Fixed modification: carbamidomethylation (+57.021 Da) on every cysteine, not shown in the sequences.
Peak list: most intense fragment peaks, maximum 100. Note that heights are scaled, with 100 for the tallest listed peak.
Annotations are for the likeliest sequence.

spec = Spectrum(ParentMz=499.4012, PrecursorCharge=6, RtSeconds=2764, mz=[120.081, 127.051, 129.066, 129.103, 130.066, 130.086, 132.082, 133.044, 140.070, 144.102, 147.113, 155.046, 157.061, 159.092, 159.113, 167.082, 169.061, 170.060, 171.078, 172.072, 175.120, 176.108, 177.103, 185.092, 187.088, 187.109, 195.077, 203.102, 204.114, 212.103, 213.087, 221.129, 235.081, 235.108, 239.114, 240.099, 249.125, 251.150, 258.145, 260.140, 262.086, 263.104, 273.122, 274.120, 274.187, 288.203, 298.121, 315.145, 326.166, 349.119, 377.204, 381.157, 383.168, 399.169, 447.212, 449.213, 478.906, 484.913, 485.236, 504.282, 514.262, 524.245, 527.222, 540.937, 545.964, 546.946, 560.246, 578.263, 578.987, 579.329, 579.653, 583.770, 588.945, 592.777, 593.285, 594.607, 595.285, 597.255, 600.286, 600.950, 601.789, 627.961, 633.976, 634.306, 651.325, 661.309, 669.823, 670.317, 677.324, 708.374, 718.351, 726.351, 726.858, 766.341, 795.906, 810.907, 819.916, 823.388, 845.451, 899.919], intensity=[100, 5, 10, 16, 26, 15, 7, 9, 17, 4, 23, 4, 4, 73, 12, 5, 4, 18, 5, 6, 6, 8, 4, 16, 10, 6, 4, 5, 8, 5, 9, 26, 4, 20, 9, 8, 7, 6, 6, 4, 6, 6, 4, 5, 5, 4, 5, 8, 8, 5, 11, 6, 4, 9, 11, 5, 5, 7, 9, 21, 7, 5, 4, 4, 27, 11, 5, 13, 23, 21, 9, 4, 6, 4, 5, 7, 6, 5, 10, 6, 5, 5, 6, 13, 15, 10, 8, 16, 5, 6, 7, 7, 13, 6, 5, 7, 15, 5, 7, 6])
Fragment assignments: y1 +K = 147.113; y3 +TE = 377.204; y4 +H = 514.262; y5 +H = 651.325; y5 2+ = 326.166; y6 +N(+0.98) = 766.341; y10 2+ = 601.789; y11 2+ +H = 670.317; y11 3+ = 447.212; y12 2+ +L = 726.858; y12 3+ = 484.913; y14 2+ +SV = 819.916; y14 3+ = 546.946; y15 2+ +C = 899.919; y15 3+ = 600.286; y16 3+ +T = 633.976; y1-H2O = 129.103; y1-NH3 = 130.086; y2-H2O = 258.145; y2-NH3 2+ = 130.066; y4-NH3 2+ = 249.125; y5-NH3 = 634.306; y10-H2O 2+ = 592.777; y11-H2O 2+ = 661.309; y12-NH3 2+ = 718.351; y14-H2O 2+ = 810.907; b2-H2O = 213.087; b3-H2O = 399.169; b4-H2O = 527.222; a2 = 203.102; internal-SV-CO = 159.113; internal-GN = 172.072; internal-SV = 187.109; internal-HT = 239.114; internal-LH = 251.150; internal-TC = 262.086; internal-GNT = 273.122; internal-WQ = 315.145; internal-TCS = 349.119; immonium F = 120.081; immonium C(cam) = 133.044; immonium W = 159.092
Interpretation: ETWQQGNTFTCSVLHEGLHN(+0.98)HHTEK - 0.90
Chemical formula: C128H187N39O43S
Share of listed intensity explained: 54%
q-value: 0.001
Precursor neutral mass: 2990.364 Da
Residues whose order the peaks leave open: E1-F9, S12-V13, E16-H19, T23-E24

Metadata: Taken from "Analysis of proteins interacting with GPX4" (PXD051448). Organism(s): Homo sapiens. Sample conditions: strain: A375; material: cell lysate; genotype: overexpression of Flag-GPX4; extract: anti-Flag immunoprecipitation. Enzyme: trypsin. Which instrument and fragmentation? LTQ Orbitrap and HCD.